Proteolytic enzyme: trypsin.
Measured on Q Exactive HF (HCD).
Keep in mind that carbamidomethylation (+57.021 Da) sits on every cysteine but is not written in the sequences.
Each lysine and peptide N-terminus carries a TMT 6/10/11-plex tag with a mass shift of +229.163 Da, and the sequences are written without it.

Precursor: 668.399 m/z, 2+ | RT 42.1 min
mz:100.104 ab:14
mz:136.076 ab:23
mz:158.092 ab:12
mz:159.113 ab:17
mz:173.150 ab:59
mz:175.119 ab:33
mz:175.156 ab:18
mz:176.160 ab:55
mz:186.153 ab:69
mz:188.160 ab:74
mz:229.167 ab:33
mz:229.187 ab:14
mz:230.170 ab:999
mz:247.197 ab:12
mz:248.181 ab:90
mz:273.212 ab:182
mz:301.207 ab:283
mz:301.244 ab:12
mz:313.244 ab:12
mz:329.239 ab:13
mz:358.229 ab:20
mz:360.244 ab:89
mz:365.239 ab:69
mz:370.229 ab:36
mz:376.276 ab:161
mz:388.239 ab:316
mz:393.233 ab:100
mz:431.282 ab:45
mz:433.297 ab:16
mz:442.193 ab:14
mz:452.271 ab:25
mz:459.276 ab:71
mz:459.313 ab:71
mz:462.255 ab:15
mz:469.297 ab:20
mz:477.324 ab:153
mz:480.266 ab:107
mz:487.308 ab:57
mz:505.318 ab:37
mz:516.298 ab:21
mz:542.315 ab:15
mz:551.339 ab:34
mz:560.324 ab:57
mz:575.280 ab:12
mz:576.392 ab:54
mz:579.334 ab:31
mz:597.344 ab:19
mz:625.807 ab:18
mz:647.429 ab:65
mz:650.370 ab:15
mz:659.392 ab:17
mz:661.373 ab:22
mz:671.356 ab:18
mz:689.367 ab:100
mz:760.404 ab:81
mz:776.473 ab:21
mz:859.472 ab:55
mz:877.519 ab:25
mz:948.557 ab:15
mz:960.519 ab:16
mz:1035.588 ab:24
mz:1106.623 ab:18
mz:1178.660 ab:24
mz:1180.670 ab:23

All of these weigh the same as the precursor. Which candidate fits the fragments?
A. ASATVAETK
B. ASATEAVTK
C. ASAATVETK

Option B.

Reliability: 99%
Annotated peaks: 230.170 tag ion; 273.212 a1; 301.207 b1; 360.244 a2; 370.229 b2-H2O; 376.276 y1; 388.239 b2; 431.282 a3; 459.276 b3; 459.313 y2-H2O; 477.324 y2; 542.315 b4-H2O; 560.324 b4; 576.392 y3; 647.429 y4; 659.392 prec-H2O²⁺; 661.373 a5; 671.356 b5-H2O; 689.367 b5; 760.404 b6; 776.473 y5; 859.472 b7; 877.519 y6; 948.557 y7; 960.519 b8; 1035.588 y8